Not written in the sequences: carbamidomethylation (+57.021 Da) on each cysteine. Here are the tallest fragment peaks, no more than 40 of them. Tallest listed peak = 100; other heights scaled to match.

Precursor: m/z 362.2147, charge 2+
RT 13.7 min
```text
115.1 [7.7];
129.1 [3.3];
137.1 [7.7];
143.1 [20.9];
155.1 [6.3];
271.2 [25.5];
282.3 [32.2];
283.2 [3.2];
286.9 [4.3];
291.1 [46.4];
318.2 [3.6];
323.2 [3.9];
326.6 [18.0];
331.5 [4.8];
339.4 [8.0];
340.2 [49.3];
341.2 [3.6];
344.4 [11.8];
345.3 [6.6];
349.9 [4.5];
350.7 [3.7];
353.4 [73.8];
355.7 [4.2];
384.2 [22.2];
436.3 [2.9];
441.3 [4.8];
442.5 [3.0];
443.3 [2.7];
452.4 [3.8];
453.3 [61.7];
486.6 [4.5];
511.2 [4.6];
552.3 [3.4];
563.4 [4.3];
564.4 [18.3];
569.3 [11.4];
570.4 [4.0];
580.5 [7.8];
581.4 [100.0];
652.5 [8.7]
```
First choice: AAQLGQK(+8)
Confidence: 0.99
Mods: a heavy SILAC label on K7 | Elemental formula: C24[13C]6H54N8[15N]2O10 | Backbone bonds with an ion: 6 of 6 | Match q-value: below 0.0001 | Residues whose order the peaks leave open: none
Annotation: 155.1 y1, 283.2 y2, 340.2 y3, 453.3 y4, 581.4 y5, 291.1 y5^2, 652.5 y6, 326.6 y6^2, 143.1 b2, 271.2 b3, 384.2 b4, 441.3 b5, 569.3 b6, 137.1 y1-18, 323.2 y3-17, 436.3 y4-17, 564.4 y5-17, 552.3 b6-17, 115.1 a2, 353.4 p-18^2, 570.4 b6+i

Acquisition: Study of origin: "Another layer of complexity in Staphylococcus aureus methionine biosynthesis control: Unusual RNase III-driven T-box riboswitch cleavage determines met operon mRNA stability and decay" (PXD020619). Species: Staphylococcus aureus subsp. aureus str. Newman. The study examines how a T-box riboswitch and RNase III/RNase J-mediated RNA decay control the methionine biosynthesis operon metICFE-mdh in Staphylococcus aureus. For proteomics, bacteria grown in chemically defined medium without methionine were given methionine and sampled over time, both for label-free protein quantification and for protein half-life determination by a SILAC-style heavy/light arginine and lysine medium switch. The proteins were cleaved with trypsin. Fragment ions were generated by CID. Fragments were measured at unit resolution, so match them within 0.5 m/z.